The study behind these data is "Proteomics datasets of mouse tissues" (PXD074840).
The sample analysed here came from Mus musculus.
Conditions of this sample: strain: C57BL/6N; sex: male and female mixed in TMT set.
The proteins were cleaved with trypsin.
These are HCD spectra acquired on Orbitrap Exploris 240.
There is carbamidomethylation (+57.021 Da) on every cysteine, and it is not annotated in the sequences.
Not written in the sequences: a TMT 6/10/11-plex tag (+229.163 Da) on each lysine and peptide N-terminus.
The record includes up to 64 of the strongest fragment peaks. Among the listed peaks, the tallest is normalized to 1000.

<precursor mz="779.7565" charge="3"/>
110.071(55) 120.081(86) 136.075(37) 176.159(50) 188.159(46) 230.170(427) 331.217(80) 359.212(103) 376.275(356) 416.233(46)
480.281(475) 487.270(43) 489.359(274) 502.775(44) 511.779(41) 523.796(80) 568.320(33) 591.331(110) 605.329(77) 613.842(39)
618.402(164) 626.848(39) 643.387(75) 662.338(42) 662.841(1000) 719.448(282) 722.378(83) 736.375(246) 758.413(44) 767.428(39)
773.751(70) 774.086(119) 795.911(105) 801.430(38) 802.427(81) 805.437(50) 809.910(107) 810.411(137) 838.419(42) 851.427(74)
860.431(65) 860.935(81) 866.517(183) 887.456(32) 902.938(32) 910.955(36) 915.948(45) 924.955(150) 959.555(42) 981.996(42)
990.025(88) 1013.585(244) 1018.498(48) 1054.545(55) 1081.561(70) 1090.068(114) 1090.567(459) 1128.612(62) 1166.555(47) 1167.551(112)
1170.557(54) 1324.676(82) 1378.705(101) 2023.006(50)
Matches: {"EGAKDSYDFFTEIK": 0.99}
PTMs: only the fixed ones
Molecular formula: C99[13C]12H168N19[15N]3O32
Theoretical neutral mass: 2336.2509 Da
Error: -1.4 ppm
Share of listed intensity explained: 71%
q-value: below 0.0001
Taxon: Mus musculus
Observed mass: 2336.248 Da
Order taken from the database: K4-D5
Annotation:
  376.275 y1 +K
  489.359 y2 +I
  618.402 y3 +E
  719.448 y4 +T
  866.517 y5 +F
  1013.585 y6 +F
  1128.612 y7 +D
  1378.705 y9 +SY
  990.025 y13^2
  359.212 b1 +E
  416.233 b2 +G
  487.270 b3 +A
  959.555 b5 +KD
  480.281 b5^2
  523.796 b6^2 +S
  605.329 b7^2 +Y
  1324.676 b8 +D
  662.841 b8^2
  736.375 b9^2 +F
  809.910 b10^2 +F
  860.431 b11^2 +T
  924.955 b12^2 +E
  851.427 b11-H2O^2
  915.948 b12-H2O^2
  331.217 a1
  773.751 parent-H2O^3
  774.086 parent-NH3^3
  120.081 imm(F)
  136.075 imm(Y)
  230.170 whole tag
  810.411 b10^2 iso1
  860.935 b11^2 iso1